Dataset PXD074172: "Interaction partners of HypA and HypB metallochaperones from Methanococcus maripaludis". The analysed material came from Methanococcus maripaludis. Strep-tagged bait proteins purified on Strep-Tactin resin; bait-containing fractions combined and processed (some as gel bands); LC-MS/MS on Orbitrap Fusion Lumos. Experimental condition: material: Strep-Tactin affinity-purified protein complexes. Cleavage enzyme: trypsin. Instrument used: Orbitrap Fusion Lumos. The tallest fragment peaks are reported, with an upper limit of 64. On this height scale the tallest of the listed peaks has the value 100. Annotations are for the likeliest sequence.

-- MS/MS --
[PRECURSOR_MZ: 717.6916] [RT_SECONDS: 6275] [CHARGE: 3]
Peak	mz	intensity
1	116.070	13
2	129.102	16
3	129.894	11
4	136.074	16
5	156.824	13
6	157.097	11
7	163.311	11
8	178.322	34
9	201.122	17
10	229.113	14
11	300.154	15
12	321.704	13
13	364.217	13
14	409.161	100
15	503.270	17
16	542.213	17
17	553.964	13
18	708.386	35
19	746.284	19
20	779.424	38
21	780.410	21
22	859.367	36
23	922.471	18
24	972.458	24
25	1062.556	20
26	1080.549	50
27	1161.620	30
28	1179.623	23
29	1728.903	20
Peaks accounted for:
- y1-H2O, 129.102
- imm(Y), 136.074
- internal-VG, 157.097
- a2, 201.122
- b2, 229.113
- internal-DLA, 300.154
- y9-H2O 2+, 503.270
- b5-H2O, 542.213
- y6, 708.386
- y7, 779.424
- b8, 859.367
- y8, 922.471
- b9, 972.458
- y10-H2O, 1062.556
- y10, 1080.549
- y11-H2O, 1161.620
- y11, 1179.623
Suggested sequence: LDTDDDLAIVGTE[Methyl]AYEGVIK 40%